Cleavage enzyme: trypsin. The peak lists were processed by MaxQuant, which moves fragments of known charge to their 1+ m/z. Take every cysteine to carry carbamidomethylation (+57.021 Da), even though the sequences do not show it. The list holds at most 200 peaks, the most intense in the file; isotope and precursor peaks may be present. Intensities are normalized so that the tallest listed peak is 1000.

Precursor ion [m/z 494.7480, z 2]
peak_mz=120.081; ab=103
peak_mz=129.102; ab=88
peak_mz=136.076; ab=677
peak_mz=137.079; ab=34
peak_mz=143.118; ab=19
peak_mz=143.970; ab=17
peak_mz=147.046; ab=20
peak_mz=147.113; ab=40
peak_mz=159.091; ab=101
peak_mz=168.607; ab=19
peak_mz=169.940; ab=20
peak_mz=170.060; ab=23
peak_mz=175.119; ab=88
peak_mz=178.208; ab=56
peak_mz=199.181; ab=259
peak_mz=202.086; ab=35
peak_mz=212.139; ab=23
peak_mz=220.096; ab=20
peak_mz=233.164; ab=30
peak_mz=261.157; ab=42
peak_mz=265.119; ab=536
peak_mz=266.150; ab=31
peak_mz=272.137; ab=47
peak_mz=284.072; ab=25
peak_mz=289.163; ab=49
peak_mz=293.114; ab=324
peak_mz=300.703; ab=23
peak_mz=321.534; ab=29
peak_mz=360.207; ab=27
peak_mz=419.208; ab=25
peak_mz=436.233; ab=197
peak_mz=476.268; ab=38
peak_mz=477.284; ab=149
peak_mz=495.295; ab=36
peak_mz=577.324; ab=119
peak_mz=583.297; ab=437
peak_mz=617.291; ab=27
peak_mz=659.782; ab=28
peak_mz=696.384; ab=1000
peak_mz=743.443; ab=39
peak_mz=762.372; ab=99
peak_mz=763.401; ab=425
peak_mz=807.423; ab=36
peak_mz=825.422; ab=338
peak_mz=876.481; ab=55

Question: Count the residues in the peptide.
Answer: Residues: 7.

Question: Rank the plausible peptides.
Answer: YELFFNR (99%)

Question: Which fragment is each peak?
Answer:
696.384 y5
136.076 immonium Y
265.119 a2
583.297 y4
825.422 y6
293.114 b2
436.233 y3
120.081 immonium F
175.119 y1
289.163 y2
272.137 y2-NH3
807.423 y6-H2O
137.079 immonium Y isotope
419.208 y3-NH3

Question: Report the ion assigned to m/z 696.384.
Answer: m/z 696.384 = y5; the last 5 residues (LFFNR), charge 1+.

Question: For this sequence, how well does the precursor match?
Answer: Calculated m/z 494.7480 implies an error of 0.0 ppm.